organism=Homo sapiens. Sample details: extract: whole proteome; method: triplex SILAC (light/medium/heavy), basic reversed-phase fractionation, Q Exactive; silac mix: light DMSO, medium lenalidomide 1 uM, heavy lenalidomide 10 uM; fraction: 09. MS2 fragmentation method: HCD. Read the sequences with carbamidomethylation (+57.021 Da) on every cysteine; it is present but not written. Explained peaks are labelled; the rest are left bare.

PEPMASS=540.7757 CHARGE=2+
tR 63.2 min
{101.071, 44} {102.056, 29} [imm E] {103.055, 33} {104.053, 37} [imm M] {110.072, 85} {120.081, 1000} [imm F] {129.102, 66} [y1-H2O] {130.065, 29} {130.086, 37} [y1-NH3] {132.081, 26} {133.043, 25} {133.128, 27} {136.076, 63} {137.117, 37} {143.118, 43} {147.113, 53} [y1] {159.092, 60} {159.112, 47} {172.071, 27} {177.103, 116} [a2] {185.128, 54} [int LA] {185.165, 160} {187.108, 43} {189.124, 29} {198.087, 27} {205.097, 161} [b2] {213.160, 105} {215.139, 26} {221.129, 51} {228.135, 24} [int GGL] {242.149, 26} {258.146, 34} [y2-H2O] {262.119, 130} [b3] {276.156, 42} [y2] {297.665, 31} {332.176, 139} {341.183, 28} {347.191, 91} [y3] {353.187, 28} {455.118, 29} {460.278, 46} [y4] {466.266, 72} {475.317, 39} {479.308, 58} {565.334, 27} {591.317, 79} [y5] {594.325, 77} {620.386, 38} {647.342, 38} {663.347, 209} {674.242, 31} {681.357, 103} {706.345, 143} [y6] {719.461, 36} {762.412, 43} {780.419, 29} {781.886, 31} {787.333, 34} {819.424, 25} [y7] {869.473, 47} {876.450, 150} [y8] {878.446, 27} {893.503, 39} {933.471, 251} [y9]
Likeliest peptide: FGGLDMLAEK
How sure: 99%
PTMs: none | Chemical formula: C48H77N11O15S | Calculated mass: 1079.5321 Da | Matched intensity: 53% | Bonds covered: 9 of 9 | Organism: Homo sapiens